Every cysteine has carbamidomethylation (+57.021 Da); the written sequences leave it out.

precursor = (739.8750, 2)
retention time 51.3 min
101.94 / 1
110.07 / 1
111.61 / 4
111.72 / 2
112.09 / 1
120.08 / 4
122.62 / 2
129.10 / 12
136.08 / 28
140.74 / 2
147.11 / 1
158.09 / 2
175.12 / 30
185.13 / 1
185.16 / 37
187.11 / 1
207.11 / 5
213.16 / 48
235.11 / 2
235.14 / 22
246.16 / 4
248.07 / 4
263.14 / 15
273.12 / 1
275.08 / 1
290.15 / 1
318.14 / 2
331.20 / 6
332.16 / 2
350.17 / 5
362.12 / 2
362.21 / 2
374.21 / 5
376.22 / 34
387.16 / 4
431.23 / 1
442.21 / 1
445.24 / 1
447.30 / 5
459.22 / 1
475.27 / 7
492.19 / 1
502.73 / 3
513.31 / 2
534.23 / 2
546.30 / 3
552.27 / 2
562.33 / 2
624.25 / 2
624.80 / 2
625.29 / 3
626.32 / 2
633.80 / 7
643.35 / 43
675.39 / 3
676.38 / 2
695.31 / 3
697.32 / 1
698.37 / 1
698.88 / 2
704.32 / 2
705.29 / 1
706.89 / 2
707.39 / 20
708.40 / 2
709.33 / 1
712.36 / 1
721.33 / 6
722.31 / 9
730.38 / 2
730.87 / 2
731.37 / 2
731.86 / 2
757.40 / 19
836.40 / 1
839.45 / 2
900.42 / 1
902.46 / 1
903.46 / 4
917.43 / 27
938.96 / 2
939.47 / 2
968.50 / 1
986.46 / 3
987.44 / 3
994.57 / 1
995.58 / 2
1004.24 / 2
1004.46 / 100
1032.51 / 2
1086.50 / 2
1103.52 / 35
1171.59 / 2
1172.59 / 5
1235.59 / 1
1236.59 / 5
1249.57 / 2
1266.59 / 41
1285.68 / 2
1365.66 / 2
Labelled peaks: y1 at 175.12 | y2 at 246.16 | y3 at 374.21 | y4 at 475.27 | y5 at 546.30 | y6 at 643.35 | y7 at 757.40 | y8 at 917.43 | y8²⁺ at 459.22 | y9 at 1004.46 | y9²⁺ at 502.73 | y10 at 1103.52 | y10²⁺ at 552.27 | y11 at 1266.59 | y11²⁺ at 633.80 | y12 at 1365.66 | b2 at 213.16 | b3 at 376.22 | b5 at 562.33 | b7 at 836.40 | y1-NH3 at 158.09 | y6-NH3 at 626.32 | y9-NH3 at 987.44 | y10-NH3 at 1086.50 | y11-NH3 at 1249.57 | y11-H2O²⁺ at 624.80 | y11-NH3²⁺ at 625.29 | a2 at 185.16 | p-H2O²⁺ at 730.87 | int. VS at 187.11 | int. VY-CO at 235.14 | int. SC at 248.07 | int. VY at 263.14 | int. CN at 275.08 | int. YVS-H2O at 332.16 | int. YVS at 350.17 | int. SCN at 362.12 | int. VYV at 362.21 | Imm-R-NH3 at 112.09 | Imm-Y at 136.08 | p-H2O²⁺+i at 731.37
Proposed peptide: IVYVSCNPATQAR
Probability: 0.99
Mods: only the fixed ones
Elemental formula: C63H103N19O20S
Theoretical neutral mass: 1477.7347 Da
Precursor mass error: +0.5 ppm
Cleavages seen: 12 of 12
Precursor neutral mass: 1477.735 Da
Residues the ladder does not order: none

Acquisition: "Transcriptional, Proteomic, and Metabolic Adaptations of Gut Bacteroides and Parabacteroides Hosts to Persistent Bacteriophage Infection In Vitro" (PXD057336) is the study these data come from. Proteins were subjected to digestion with trypsin. Mass spectrometer Orbitrap Exploris 480, fragmentation HCD.